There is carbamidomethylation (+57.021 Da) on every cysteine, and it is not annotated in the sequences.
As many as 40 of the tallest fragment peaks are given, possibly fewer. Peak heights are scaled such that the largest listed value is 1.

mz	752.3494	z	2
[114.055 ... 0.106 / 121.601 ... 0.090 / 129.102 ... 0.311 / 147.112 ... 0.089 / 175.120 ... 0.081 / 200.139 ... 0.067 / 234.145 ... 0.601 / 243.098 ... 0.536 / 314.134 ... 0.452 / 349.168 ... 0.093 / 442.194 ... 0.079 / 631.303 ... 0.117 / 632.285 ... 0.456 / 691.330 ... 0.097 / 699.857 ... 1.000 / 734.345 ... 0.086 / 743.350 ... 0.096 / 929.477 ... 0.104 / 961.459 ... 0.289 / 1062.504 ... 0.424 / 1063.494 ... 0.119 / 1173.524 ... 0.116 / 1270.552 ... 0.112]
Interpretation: [Acetyl]-AEAQTSNKPADDSK (very strong, 99%)
PTMs: acetylation on the N-terminus | Molecular formula: C60H98N18O27 | Source protein: GPN-loop GTPase (100123096, A0A7M7GGJ2) | Organism: Nasonia vitripennis | Measured neutral mass: 1502.684 Da
Fragment annotation:
* 147.112 = y1
* 234.145 = y2
* 349.168 = y3
* 632.285 = y6
* 961.459 = y9
* 1062.504 = y10
* 631.303 = y12^2+
* 114.055 = b1
* 243.098 = b2
* 314.134 = b3
* 442.194 = b4
* 1270.552 = b12
* 129.102 = y1-H2O
* 1173.524 = y11-NH3
* 743.350 = precursor-H2O^2+

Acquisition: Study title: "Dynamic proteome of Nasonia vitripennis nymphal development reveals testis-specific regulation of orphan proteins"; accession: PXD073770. The sample was obtained from Nasonia vitripennis. Proteolysis: trypsin. The data come from Q Exactive HF.